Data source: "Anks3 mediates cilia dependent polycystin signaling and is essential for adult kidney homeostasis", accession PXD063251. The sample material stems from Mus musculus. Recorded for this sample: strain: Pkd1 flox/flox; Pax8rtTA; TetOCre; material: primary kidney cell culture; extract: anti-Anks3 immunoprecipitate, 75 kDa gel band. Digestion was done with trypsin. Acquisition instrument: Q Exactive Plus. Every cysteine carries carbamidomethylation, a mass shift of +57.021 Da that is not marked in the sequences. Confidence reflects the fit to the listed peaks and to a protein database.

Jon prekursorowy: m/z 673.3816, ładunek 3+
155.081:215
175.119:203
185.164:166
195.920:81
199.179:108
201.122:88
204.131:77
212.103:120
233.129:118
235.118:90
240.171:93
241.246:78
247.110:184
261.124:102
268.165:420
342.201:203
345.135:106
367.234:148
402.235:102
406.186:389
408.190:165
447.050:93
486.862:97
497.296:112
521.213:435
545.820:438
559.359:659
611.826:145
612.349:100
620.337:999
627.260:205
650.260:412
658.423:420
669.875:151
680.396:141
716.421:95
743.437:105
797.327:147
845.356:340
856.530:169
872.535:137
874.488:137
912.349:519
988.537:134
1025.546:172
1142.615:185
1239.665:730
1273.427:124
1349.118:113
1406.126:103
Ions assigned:
175.119,y1
559.359,y5
658.423,y6
988.537,y9
1142.615,y11
1239.665,y12
620.337,y12++
669.875,y13++
342.201,b3
680.396,b7
611.826,y12-NH3++
199.179,a2
268.165,internal PGI
367.234,internal PGIV
Matches:
1) LLDAPGIVPGPNSEVGTILR: 90%
Molecular formula: C90H152N24O28; Calculated mass: 2017.1208 Da; Precursor mass error: +1.1 ppm; Matched intensity: 43%; Bonds covered: 8 of 19; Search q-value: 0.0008; Protein's organism: Mus musculus; Neutral mass: 2017.123 Da; Residues the ladder does not order: L1-D3, A4-I7, G10-P11, N12-E14, G16-L19